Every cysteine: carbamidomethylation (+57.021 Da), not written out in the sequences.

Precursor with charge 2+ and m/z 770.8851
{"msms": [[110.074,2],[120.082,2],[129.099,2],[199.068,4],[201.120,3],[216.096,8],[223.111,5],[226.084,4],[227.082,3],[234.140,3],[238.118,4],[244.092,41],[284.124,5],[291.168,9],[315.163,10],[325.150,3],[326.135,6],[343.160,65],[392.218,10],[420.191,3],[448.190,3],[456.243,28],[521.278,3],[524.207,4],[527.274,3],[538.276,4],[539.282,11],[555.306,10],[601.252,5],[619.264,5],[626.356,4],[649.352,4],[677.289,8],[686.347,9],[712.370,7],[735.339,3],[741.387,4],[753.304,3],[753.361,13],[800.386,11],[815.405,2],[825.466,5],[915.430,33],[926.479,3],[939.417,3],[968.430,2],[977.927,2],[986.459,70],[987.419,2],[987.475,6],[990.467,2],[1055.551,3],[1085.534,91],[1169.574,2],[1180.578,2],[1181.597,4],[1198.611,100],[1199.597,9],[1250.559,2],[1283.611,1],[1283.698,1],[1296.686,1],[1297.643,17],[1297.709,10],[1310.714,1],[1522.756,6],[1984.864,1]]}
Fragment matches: 291.168 (y3), 392.218 (y4), 539.282 (y5), 686.347 (y6), 800.386 (y7), 915.430 (y8), 986.459 (y9), 1085.534 (y10), 1198.611 (y11), 649.352 (y12^2), 244.092 (b2), 343.160 (b3), 456.243 (b4), 555.306 (b5), 626.356 (b6), 741.387 (b7), 521.278 (y5-18), 968.430 (y9-18), 1180.578 (y11-18), 1181.597 (y11-17), 226.084 (b2-18), 325.150 (b3-18), 326.135 (b3-17), 216.096 (a2), 315.163 (a3), 120.082 (imm F)
Ranking: {"NEVIVADNFFTGSK": 0.99}
Formula: C69H105N17O23
Calculated mass: 1539.7569 Da
Backbone bonds with an ion: 10 of 13
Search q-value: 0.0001
Order taken from the database: N1-E2, G12-K14

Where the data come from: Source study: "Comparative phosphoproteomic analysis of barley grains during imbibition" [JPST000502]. Embryos from imbibed half-grains were extracted in 8 M urea, digested with Lys-C and trypsin, and SDB-XC desalted. Phosphopeptides were enriched by HAMMOC titania tips and analysed by LC-MS/MS on a TripleTOF 5600. Conditions of this sample: organism: Hordeum vulgare; strain: Golden Promise; material: embryo; extract: phosphopeptide enrichment (HAMMOC, titania). The enzyme used for digestion was trypsin. MS instrument: TripleTOF 5600.